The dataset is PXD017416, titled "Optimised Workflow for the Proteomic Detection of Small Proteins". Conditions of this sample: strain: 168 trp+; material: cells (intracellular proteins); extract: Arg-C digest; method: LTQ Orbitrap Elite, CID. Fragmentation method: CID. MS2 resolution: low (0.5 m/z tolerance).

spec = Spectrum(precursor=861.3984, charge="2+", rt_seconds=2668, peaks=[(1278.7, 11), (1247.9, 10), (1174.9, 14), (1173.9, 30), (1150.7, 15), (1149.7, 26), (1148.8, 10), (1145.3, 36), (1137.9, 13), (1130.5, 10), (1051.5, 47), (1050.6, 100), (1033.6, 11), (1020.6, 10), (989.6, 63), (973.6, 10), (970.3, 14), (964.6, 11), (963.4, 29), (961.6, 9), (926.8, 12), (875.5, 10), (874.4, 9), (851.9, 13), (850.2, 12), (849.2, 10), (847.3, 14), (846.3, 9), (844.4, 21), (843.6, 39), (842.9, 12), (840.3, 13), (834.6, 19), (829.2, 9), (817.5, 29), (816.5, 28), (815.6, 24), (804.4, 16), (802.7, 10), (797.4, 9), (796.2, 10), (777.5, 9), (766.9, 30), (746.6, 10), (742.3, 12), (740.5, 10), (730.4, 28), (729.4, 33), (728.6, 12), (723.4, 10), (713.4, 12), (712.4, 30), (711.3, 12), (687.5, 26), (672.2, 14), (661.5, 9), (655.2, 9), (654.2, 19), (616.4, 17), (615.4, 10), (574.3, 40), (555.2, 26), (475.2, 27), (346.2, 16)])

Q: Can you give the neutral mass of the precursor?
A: 1720.782 Da = 2 × (m/z − 1.00728).

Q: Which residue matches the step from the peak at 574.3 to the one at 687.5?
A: The residue matching the gap of 113.2 is leucine or isoleucine (L/I), residue mass 113.1.

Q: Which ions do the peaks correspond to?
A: 346.2 = y3 +GNR, 475.2 = y4 +E, 574.3 = y5 +V, 687.5 = y6 +I, 816.5 = y7 +E, 963.4 = y8 +F, 1050.6 = y9 +S, 1149.7 = y10 +V, 1278.7 = y11 +E, 672.2 = b6, 555.2 = b5-H2O, 654.2 = b6-H2O, 742.3 = b7-NH3, 1130.5 = b10-H2O, 964.6 = y8 iso1, 1051.5 = y9 iso1, 1150.7 = y10 iso1

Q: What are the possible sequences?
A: EEGQEVSFEIVEGNR - 99%

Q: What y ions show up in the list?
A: y3, y4, y5, y6, y7, y8, y9, y10 and y11.